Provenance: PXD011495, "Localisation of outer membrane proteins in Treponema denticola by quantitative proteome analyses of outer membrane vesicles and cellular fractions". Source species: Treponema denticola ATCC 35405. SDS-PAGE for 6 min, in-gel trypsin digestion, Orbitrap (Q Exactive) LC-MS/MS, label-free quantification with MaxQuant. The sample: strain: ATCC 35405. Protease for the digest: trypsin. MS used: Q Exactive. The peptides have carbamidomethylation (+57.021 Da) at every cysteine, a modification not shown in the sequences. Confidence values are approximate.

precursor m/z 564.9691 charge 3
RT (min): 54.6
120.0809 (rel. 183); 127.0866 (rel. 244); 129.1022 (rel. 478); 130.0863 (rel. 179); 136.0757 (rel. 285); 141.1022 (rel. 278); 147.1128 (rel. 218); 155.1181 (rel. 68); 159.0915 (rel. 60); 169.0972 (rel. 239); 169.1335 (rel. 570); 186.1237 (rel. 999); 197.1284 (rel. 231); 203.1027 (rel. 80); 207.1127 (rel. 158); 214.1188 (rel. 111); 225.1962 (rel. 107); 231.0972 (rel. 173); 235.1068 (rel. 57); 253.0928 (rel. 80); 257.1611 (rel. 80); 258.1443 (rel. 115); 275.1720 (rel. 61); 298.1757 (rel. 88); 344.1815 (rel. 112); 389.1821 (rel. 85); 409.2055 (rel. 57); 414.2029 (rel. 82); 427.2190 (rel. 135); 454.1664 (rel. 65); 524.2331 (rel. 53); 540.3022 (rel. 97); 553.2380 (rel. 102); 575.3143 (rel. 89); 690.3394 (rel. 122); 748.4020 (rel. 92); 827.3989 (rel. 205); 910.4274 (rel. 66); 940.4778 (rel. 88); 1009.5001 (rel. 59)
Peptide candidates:
1. NVPVTELIHDSNVQK [almost certain]
Modifications: none; Mass error: +0.7 ppm; Bonds covered: 7 of 14; Observed mass: 1691.885 Da; Order not shown by the fragments: N1-V2, P3-L7, S11-V13
Peak identities:
- y1-18, 129.1022
- y1-17, 130.0863
- y1, 147.1128
- a2, 186.1237
- b2, 214.1188
- y2-18, 257.1611
- y2-17, 258.1443
- y2, 275.1720
- int. PVT, 298.1757
- int. TEL, 344.1815
- y7^2, 414.2029
- int. PVTE, 427.2190
- int. HDSN, 454.1664
- int. PVTEL, 540.3022
- y5, 575.3143
- y6, 690.3394
- y7, 827.3989
- y8, 940.4778